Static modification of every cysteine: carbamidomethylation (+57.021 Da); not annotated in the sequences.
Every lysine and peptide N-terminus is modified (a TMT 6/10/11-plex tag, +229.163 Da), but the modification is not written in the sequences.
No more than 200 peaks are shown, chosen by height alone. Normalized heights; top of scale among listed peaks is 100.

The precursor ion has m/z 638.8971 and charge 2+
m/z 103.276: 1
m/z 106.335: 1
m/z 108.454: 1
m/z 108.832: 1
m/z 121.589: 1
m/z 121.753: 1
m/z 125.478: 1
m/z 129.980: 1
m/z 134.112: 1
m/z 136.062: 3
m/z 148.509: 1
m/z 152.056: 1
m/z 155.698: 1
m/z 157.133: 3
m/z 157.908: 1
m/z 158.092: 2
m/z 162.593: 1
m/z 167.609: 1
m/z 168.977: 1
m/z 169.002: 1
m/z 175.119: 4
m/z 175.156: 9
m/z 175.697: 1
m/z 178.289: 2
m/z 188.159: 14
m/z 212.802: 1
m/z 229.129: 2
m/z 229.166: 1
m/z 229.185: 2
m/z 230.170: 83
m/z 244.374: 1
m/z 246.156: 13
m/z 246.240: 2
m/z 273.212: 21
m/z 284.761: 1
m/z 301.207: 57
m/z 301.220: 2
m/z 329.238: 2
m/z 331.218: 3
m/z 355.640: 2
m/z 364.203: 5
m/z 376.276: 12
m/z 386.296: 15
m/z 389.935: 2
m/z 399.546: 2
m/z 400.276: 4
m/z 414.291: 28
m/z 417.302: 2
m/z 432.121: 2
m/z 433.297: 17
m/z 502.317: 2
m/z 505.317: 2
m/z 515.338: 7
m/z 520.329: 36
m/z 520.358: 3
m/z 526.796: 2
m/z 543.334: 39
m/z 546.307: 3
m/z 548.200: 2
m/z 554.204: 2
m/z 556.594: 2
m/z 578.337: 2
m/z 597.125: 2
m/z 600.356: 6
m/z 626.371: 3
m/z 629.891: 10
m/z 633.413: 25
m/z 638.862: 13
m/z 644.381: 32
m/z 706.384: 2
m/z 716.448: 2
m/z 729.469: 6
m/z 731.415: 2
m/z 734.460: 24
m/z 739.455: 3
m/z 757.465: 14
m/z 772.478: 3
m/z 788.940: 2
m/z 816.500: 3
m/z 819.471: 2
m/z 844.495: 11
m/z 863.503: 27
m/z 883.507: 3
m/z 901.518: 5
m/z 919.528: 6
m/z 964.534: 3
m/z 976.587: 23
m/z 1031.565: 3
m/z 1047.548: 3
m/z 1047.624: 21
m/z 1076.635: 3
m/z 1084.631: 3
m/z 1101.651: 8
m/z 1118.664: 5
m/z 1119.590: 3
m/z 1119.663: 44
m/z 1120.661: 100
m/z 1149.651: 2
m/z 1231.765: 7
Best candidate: AIETLSGK
Confidence: 99%
Formula: C51[13C]8H103N11[15N]2O17 | Share of listed intensity explained: 58% | Backbone bonds with an ion: 7 of 7 | Precursor neutral mass: 1275.780 Da
Identified fragments:
- cleaved tag, 230.170
- b1, 301.207
- b3, 543.334
- y3, 520.329
- b4, 644.381
- b2, 414.291
- y6, 863.503
- y4, 633.413
- y5, 734.460
- y7, 976.587
- a1, 273.212
- y2, 433.297
- a2, 386.296
- b5, 757.465
- y1, 376.276
- b6, 844.495
- prec-H2O++, 629.891
- a3, 515.338
- a5, 729.469
- b7, 901.518
- a6, 816.500
- b5-H2O, 739.455
- b7-H2O, 883.507
- b4-H2O, 626.371
- y3-H2O, 502.317
- y5-H2O, 716.448

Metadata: This one is from Mus musculus. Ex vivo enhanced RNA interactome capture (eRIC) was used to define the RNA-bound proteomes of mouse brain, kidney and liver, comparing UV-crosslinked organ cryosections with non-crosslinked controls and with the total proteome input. Protease: trypsin. The instrument was Orbitrap Fusion Lumos.